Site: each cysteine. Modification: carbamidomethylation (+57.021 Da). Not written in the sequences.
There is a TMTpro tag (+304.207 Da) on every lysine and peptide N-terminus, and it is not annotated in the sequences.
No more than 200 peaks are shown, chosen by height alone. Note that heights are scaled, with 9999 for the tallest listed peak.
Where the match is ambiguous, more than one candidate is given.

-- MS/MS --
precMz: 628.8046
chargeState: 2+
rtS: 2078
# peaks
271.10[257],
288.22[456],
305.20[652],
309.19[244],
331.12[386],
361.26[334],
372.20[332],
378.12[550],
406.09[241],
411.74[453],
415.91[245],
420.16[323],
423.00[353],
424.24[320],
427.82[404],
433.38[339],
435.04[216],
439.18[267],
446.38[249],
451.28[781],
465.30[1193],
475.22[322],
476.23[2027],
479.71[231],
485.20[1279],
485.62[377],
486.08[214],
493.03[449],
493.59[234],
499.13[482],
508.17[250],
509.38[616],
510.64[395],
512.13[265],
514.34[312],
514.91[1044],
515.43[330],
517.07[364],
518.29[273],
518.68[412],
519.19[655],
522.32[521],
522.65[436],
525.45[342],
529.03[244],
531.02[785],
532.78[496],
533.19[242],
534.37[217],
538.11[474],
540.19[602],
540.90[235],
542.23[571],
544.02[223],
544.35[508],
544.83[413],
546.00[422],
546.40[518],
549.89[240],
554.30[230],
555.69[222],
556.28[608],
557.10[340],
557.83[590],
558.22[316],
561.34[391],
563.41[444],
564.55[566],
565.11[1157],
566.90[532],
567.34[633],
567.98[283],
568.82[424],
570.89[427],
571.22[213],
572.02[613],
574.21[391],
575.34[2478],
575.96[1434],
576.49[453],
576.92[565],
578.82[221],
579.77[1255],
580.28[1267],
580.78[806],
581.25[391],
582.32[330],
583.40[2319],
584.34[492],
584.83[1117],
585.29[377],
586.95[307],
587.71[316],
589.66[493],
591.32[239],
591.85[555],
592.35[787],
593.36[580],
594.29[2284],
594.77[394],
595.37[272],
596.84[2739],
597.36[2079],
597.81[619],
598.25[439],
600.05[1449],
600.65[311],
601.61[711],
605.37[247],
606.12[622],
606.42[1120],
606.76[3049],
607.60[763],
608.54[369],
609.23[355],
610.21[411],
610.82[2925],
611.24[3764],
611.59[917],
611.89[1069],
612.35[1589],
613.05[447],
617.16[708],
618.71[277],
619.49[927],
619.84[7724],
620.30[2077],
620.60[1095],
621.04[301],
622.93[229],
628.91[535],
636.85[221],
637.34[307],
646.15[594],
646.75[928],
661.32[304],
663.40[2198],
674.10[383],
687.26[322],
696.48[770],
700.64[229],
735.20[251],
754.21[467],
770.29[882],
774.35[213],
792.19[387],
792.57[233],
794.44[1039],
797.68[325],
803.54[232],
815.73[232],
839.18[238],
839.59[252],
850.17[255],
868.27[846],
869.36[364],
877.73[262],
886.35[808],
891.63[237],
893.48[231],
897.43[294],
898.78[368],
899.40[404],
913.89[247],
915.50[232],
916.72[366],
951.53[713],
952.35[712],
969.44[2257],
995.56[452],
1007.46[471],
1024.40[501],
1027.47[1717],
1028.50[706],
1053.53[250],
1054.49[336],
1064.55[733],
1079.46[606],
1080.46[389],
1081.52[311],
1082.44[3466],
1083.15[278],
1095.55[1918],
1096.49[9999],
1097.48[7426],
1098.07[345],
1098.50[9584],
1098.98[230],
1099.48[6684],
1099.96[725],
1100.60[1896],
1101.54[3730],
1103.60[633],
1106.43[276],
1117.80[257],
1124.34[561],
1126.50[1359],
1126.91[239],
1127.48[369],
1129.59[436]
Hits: {"CECNTIR": "high"}
Elemental formula: C43[13C]7H86N14[15N]2O17S2
Calculated mass: 1255.5974 Da
Matched intensity: 13%
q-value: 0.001
From protein: Cysteine-rich motor neuron 1 protein (CRIM1, Q9NZV1)
Residues: 140-146
Stretches of unproven order: C3-N4
Interpreted peaks:
y2 288.22
b1 465.30
y4-H2O 485.20
b2 594.29
prec-H2O 2+ 619.84
y5 663.40
b4 868.27
b4 M+1 869.36
b5 969.44
b6 1082.44

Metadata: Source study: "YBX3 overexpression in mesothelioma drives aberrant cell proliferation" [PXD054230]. The biological material was derived from Homo sapiens. Recorded for this sample: material: cultured cells; extract: OOPS interface (RNA-bound proteins); mixed conditions: mesothelioma patient-derived cell lines 7T, 8T, 13T and healthy primary control cells. Protease used: trypsin. The instrument was Orbitrap Fusion Lumos, and the fragmentation method was CID. Low-resolution MS/MS; allow 0.5 m/z on fragment masses.